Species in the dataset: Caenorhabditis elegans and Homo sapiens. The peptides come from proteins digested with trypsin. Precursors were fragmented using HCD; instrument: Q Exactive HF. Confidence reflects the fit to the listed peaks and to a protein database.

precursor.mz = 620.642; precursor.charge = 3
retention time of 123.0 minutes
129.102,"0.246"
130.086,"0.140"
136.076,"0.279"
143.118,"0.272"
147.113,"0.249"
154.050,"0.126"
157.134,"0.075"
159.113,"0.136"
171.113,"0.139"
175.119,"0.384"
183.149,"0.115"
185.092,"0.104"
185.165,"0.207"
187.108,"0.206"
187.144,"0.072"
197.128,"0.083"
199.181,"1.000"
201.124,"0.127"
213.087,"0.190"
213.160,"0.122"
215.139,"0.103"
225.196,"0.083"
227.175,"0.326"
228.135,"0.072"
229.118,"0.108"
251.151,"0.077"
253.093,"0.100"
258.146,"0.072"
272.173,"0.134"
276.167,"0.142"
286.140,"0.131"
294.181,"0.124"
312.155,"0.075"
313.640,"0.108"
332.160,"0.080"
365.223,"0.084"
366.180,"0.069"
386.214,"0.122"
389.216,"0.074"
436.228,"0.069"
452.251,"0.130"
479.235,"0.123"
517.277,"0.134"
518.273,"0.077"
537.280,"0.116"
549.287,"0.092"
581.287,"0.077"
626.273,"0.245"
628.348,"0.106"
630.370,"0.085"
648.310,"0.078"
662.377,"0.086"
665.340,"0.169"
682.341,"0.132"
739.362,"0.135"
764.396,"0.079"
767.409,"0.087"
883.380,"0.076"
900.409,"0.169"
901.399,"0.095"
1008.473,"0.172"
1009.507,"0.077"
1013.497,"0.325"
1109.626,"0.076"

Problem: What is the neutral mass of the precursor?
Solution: Take the m/z, subtract 1.00728, multiply what remains by 3, and you get 1858.904 Da.

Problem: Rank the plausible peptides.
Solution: NHGGLM[Oxidation]IIDEVQTGFGR
Est. probability: 99%

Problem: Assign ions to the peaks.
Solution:
- y_1, 175.119
- b_6, 626.273
- y_9, 1008.473
- y_6, 665.340
- b_7, 739.362
- y_12-H2O²⁺, 682.341
- b_5, 479.235
- y_5, 537.280
- b_6²⁺, 313.640
- y_7, 764.396
- y_6-NH3, 648.310
- y_4, 436.228